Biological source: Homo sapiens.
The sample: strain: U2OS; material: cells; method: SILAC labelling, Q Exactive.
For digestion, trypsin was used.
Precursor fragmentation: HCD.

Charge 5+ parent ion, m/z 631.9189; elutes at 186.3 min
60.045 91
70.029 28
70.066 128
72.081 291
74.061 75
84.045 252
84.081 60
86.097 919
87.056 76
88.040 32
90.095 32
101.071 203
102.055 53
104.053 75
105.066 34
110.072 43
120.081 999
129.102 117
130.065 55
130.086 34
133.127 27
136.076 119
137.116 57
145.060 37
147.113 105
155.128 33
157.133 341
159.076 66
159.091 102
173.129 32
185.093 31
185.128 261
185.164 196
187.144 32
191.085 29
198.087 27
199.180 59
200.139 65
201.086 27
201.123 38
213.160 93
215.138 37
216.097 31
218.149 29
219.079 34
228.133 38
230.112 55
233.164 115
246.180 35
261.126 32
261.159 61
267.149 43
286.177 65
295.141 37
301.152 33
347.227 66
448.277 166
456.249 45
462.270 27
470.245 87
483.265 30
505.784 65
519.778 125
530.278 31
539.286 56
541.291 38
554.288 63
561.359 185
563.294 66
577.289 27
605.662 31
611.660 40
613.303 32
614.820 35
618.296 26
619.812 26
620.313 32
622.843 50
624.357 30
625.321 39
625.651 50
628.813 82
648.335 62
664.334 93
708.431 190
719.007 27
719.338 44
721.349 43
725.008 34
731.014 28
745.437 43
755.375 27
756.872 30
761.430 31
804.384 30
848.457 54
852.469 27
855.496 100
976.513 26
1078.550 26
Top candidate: LKHYGPGWVSMANAGKDTN(+0.98)GSQFFITTVK
Estimated confidence: very likely
Competing matches: LKHYGPGWVSMANAGKDTNGSQ(+0.98)FFITTVK - long shot
Modified residues: deamidation on N19; Theoretical neutral mass: 3154.5546 Da; Mass error: +1.1 ppm; Share of listed intensity explained: 67%; Measured neutral mass: 3154.558 Da
Explained peaks for the leading candidate: 60.045 -> imm. S; 70.066 -> imm. P; 72.081 -> imm. V; 74.061 -> y(1)^2; 84.045 -> imm. Q-17; 84.081 -> imm. K-17; 86.097 -> imm. L/I; 87.056 -> imm. N; 88.040 -> imm. D; 101.071 -> imm. Q; 104.053 -> imm. M; 110.072 -> imm. H; 120.081 -> imm. F; 129.102 -> y(1)-18; 130.086 -> y(1)-17; 136.076 -> imm. Y; 145.060 -> int. GS; 147.113 -> y(1); 159.091 -> imm. W; 173.129 -> int. TV-28; 187.144 -> int. IT-28; 191.085 -> int. SM-28; 198.087 -> int. SQ-18; 201.123 -> int. TV; 215.138 -> int. IT; 216.097 -> int. SQ; 219.079 -> int. SM; 233.164 -> int. FI-28; 246.180 -> y(2); 261.159 -> int. FI; 301.152 -> int. GKD; 347.227 -> y(3); 448.277 -> y(4); 470.245 -> b(8)^2; 519.778 -> b(9)^2; 554.288 -> b(10)-18^2; 561.359 -> y(5); 563.294 -> b(10)^2; 613.303 -> y(11)-17^2; 619.812 -> b(11)-18^2; 620.313 -> b(11)-18^2 M+1; 628.813 -> b(11)^2; 664.334 -> b(12)^2; 708.431 -> y(6); 721.349 -> b(13)^2; 725.008 -> b(21)^3; 756.872 -> b(14)^2; 855.496 -> y(7)